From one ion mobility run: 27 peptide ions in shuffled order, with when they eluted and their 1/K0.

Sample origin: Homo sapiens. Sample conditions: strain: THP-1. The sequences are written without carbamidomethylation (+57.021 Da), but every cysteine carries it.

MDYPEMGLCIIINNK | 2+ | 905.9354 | 83.3 min | 1.103
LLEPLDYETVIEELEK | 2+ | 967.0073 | 91.2 min | 1.120
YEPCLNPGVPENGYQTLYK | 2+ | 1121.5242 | 66.0 min | 1.232
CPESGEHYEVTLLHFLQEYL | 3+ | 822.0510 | 94.3 min | 0.931
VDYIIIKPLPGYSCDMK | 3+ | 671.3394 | 70.8 min | 0.898
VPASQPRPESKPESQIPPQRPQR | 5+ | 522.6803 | 13.9 min | 0.875
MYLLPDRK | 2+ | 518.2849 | 30.0 min | 0.882
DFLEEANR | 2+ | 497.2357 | 32.8 min | 0.841
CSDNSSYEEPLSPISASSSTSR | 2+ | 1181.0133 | 47.3 min | 1.209
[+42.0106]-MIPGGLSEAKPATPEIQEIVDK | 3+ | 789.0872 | 81.5 min | 0.991
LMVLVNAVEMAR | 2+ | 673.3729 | 74.5 min | 0.975
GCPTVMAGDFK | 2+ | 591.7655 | 34.5 min | 0.881
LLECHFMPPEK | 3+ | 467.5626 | 39.2 min | 0.804
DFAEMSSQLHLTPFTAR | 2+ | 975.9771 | 78.5 min | 1.220
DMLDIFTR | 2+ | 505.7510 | 78.8 min | 0.844
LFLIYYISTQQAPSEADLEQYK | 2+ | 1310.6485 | 87.5 min | 1.341
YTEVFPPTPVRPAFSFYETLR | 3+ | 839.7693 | 83.5 min | 0.955
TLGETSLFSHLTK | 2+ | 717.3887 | 56.0 min | 1.040
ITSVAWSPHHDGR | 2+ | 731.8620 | 15.9 min | 0.999
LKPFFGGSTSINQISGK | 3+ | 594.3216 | 56.3 min | 0.809
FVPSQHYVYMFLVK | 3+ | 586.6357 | 74.6 min | 0.826
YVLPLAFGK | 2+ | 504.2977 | 71.5 min | 0.837
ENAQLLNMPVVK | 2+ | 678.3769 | 60.2 min | 0.964
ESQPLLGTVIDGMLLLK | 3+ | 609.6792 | 94.4 min | 0.928
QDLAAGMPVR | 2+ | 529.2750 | 33.0 min | 0.845
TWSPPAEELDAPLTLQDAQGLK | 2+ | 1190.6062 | 80.8 min | 1.263
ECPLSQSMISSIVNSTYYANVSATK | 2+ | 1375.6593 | 87.0 min | 1.369